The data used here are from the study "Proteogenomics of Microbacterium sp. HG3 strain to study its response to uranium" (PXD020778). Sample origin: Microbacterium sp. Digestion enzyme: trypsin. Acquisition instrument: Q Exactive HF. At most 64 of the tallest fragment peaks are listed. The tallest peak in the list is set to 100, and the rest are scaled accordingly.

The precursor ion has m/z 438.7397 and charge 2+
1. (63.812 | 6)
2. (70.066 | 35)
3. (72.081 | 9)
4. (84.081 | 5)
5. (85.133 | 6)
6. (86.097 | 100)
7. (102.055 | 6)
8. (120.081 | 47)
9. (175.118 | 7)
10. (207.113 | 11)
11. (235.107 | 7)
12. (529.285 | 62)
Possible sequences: {"FSIPWAR": "high, 85%", "another sequence or form": "very low, 15%"}
Molecular formula: C43H61N11O9
Calculated mass: 875.4654 Da
Bond coverage: 3 of 6
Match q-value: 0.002
Neutral mass: 875.465 Da
Order not fixed by the main ion series: F1-S2, P4-A6
Labelled peaks: 175.118 is y1, 529.285 is y4, 235.107 is b2, 207.113 is a2, 70.066 is imm. P, 86.097 is imm. L/I, 120.081 is imm. F